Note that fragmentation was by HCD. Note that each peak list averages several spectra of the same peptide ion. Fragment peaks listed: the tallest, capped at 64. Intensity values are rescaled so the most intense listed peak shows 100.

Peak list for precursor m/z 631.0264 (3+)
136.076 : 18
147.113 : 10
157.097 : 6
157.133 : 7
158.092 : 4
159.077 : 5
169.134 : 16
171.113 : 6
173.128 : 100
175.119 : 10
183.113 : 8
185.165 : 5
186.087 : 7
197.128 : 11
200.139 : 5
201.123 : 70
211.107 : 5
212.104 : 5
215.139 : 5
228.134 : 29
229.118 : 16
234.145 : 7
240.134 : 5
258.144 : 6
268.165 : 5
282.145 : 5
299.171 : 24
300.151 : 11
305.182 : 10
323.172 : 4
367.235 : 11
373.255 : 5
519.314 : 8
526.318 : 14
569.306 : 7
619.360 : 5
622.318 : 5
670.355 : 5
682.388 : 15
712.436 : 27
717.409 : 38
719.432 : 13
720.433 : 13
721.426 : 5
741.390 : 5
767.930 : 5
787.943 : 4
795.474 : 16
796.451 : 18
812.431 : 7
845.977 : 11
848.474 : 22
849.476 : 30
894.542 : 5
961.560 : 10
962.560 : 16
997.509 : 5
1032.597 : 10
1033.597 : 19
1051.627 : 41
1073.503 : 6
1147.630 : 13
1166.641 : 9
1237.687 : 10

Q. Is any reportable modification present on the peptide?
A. The answer is no.

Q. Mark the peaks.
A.
157.097 → internal VG
158.092 → y1-NH3
159.077 → internal GT
169.134 → internal PV-CO
171.113 → internal VA
173.128 → a2
175.119 → y1
183.113 → b2-H2O
197.128 → internal PV
201.123 → b2
211.107 → internal EV-H2O
212.104 → internal PN
229.118 → internal EV
240.134 → internal VGT-H2O
258.144 → internal VGT
268.165 → internal PVA
373.255 → y3
526.318 → y9 2+
712.436 → y6
717.409 → y13 2+
767.930 → y14 2+
796.451 → y15 2+
845.977 → y16 2+
1051.627 → y9
1166.641 → y10
1237.687 → y11

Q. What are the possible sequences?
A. SLVGTPVADPNKPLEVVR
Reliability: secure

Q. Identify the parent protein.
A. Hydrogenase-2 large chain (hybC, P0ACE0), residues 521 to 538.

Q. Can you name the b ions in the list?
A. b2.

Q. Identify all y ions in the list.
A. y1, y3, y6, y9, y10, y11, y13, y14, y15 and y16.

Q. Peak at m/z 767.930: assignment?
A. The peak at m/z 767.930 comes from y14 2+, that is, the last 14 residues (TPVADPNKPLEVVR), charge 2+.